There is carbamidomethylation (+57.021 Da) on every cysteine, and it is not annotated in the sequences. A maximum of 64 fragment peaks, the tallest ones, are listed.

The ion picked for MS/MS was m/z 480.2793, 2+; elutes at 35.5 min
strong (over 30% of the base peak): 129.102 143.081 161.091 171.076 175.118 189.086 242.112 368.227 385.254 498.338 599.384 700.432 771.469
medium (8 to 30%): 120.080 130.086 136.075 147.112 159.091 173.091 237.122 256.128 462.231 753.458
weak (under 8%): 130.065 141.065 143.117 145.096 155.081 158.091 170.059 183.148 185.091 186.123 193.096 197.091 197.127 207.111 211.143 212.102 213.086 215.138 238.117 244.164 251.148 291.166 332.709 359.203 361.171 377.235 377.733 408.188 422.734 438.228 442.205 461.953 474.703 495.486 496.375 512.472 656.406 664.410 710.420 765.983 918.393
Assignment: STATTLPLR (99%)
Formula: C41H74N12O14 | Precursor error: -0.7 ppm | Share of listed intensity explained: 65% | Neutral mass: 958.544 Da
Annotated peaks: {"145.096": "internal TA-CO", "155.081": "internal TA-H2O", "158.091": "y1-NH3", "161.091": "a2", "171.076": "b2-H2O", "173.091": "internal TA", "175.118": "y1", "183.148": "internal LP-CO", "189.086": "b2", "197.127": "internal TL-H2O", "211.143": "internal LP", "215.138": "internal TL", "242.112": "b3-H2O", "361.171": "b4", "368.227": "y3-NH3", "377.235": "y7-H2O^2", "385.254": "y3", "498.338": "y4", "599.384": "y5", "700.432": "y6", "753.458": "y7-H2O", "771.469": "y7"}

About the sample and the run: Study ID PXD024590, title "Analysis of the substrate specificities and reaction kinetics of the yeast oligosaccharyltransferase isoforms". The sample was sourced from Saccharomyces cerevisiae. Sample details: strain: BY4742 derivative; material: purified oligosaccharyltransferase complex; genotype: OST3 complex only (ost6 deletion, OST3 overexpression, OST4-1D4 tag); extract: tryptic peptides, EndoH deglycosylated. Peptides were generated by digestion with trypsin. Acquisition: HCD on Q Exactive.